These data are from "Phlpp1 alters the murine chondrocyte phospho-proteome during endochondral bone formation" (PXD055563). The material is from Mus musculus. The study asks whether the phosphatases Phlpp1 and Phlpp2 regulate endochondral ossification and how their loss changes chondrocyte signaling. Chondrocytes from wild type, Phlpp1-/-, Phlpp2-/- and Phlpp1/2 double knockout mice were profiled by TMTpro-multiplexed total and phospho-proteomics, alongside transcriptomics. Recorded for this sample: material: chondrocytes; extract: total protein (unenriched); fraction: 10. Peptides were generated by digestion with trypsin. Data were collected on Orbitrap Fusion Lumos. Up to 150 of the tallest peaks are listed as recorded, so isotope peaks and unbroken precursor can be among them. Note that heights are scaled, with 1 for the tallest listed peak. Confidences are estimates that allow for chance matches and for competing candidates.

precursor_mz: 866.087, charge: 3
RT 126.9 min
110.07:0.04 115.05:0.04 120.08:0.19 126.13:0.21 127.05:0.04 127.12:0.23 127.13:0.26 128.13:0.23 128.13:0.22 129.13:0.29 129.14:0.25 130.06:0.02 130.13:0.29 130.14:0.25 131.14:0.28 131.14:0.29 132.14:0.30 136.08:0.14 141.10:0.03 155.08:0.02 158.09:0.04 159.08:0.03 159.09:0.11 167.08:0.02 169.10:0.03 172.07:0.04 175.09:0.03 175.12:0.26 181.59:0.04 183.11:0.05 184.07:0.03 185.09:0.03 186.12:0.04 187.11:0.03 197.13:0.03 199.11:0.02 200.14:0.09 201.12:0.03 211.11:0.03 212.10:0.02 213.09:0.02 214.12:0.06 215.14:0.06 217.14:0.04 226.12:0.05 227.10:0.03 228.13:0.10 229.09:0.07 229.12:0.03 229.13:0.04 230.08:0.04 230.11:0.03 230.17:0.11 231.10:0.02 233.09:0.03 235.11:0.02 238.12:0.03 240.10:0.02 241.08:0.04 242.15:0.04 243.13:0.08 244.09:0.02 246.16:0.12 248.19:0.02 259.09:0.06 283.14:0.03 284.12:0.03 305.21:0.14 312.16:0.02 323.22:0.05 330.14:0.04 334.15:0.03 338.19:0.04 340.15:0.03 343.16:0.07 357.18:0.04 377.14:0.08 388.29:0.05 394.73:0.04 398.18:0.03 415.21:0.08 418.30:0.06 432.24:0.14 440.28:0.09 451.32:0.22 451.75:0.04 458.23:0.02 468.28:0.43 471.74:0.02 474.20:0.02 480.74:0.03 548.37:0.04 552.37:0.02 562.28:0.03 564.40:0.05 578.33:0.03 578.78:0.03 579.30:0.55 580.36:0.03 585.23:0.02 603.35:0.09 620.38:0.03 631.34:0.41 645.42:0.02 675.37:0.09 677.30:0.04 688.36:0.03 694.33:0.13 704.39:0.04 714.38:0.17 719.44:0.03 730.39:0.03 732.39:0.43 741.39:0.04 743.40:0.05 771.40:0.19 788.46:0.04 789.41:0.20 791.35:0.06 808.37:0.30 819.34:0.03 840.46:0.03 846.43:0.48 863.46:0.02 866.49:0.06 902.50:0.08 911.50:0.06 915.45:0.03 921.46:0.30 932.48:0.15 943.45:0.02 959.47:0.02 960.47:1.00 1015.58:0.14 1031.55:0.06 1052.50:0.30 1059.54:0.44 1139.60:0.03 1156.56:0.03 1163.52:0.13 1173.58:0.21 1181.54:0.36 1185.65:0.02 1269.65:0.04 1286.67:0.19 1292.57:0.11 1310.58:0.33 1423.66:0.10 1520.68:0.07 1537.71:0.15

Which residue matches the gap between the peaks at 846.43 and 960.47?
The peaks are 114.04 apart, matching asparagine (N) with residue mass 114.04.

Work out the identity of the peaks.
115.05 GG internal
120.08 F immonium
126.13 tag reporter
127.12 tag reporter
127.13 tag reporter
128.13 tag reporter
128.13 tag reporter
129.13 tag reporter
129.14 tag reporter
130.13 tag reporter
130.14 tag reporter
131.14 tag reporter
131.14 tag reporter
132.14 tag reporter
136.08 Y immonium
158.09 y1-NH3+
159.08 TG internal
159.09 W immonium
172.07 GN internal
175.12 y1+
186.12 NV-CO internal
200.14 NL-CO internal
214.12 NV internal
215.14 LE-CO internal
228.13 NL internal
229.09 GGN internal
229.13 y2-NH3+
230.08 ND internal
231.10 EE-CO internal
241.08 EE-H2O internal
243.13 LE internal
246.16 y2+
259.09 EE internal
305.21 cleaved tag
330.14 TGGN internal
334.15 FW internal
343.16 LND internal
357.18 NLE internal
377.14 NDF internal
415.21 y3-NH3+
432.24 y3+
440.28 a1+
468.28 b1+
474.20 MLND internal
562.28 y4-NH3+
579.30 y4+
603.35 a2+
631.34 b2+
677.30 y5-NH3+
694.33 y5+
704.39 a3+
714.38 b3-H2O+
732.39 b3+
771.40 b4-H2O+
789.41 b4+
791.35 y6-NH3+
808.37 y6+
846.43 b5+
921.46 y7+
932.48 a6+
943.45 b6-NH3+
960.47 b6+
1031.55 a7+
1052.50 y8+
1059.54 b7+
1156.56 b8-NH3+
1163.52 y9-H2O+
1173.58 b8+
1181.54 y9+
1269.65 b9-NH3+
1286.67 b9+
1292.57 y10-H2O+
1310.58 y10+
1423.66 y11+
1520.68 y12-NH3+
1537.71 y12+

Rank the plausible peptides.
  [TMTpro]-YYTGGNVNLEEMLNDFWAR - 99%

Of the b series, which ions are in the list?
b1, b2, b3, b4, b5, b6, b7, b8 and b9.

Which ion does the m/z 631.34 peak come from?
Assignment for m/z 631.34: b2+, i.e. the first 2 residues (YY), charge 1+.